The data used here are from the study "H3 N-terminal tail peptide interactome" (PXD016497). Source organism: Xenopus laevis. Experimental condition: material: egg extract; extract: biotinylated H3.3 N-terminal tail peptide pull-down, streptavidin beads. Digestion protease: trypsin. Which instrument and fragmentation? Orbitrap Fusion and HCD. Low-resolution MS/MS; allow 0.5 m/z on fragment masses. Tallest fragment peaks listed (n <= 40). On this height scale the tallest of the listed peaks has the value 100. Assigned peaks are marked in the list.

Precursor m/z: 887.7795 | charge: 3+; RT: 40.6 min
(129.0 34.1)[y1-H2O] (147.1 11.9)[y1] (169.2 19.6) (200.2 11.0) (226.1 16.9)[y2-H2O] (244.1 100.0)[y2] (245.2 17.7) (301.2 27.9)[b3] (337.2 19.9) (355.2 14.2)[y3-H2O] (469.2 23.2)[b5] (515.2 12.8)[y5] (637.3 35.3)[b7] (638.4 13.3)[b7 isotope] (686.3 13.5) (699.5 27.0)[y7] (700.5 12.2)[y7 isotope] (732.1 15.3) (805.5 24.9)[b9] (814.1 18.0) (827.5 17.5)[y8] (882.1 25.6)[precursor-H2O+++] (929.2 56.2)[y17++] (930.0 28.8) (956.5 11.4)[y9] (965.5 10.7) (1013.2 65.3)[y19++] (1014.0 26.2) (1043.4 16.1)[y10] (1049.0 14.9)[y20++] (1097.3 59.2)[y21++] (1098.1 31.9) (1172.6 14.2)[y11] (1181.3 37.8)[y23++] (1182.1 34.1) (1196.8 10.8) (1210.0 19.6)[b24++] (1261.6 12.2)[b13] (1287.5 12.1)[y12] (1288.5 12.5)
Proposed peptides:
- KATPAPAPAPEDDLDESEKALAAEPK - 95%
PTMs: none
Molecular formula: C115H185N29O43
Taxon: Xenopus laevis